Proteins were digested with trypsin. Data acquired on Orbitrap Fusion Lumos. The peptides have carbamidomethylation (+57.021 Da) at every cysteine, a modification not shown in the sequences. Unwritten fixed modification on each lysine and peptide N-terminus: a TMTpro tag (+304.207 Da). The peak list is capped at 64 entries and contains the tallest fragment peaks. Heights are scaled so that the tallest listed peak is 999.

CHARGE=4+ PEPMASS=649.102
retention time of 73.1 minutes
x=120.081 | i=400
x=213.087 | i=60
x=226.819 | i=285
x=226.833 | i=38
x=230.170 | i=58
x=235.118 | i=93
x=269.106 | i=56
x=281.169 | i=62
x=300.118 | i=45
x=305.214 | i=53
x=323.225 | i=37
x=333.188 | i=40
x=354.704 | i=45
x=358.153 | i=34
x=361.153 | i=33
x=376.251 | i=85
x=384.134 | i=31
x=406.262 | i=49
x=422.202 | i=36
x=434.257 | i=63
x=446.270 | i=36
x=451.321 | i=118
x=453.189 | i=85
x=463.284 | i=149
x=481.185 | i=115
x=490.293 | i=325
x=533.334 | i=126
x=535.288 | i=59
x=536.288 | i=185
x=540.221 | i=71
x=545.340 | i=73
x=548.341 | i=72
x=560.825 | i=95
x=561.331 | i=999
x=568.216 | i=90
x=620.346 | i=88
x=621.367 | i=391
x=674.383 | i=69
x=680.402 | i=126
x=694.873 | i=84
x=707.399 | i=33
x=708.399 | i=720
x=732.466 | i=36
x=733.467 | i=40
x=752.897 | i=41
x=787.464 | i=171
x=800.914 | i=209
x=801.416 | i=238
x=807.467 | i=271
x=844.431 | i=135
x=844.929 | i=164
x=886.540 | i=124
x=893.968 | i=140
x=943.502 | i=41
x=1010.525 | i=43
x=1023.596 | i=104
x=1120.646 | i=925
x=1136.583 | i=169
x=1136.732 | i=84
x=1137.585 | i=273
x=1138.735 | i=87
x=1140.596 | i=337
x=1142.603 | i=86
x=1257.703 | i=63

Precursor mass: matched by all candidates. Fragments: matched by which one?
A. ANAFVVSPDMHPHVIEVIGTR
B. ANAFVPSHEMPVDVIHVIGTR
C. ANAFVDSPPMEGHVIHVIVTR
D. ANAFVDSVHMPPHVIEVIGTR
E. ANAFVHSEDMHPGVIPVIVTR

A (ANAFVVSPDMHPHVIEVIGTR). Compare the matched b and y ions: 20 for A, 10 for B, 7 for C, 16 for D and 7 for E.

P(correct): 99%
Fragment annotation:
- imm. F, 120.081
- internal PD, 213.087
- internal HP, 235.118
- internal MH, 269.106
- internal SPD, 300.118
- tag ion, 305.214
- y3, 333.188
- b1, 376.251
- internal DMH, 384.134
- y4, 446.270
- internal PDMH, 481.185
- b2, 490.293
- a3, 533.334
- y5, 545.340
- y10²⁺, 560.825
- b3, 561.331
- y11-H2O²⁺, 620.346
- y6, 674.383
- a4, 680.402
- y12²⁺, 694.873
- b4, 708.399
- y7, 787.464
- y14²⁺, 800.914
- y14²⁺ iso1, 801.416
- b5, 807.467
- y15²⁺, 844.431
- y15²⁺ iso1, 844.929
- y8, 886.540
- y16²⁺, 893.968
- y17²⁺, 943.502
- y9, 1023.596
- y10, 1120.646
- y11, 1257.703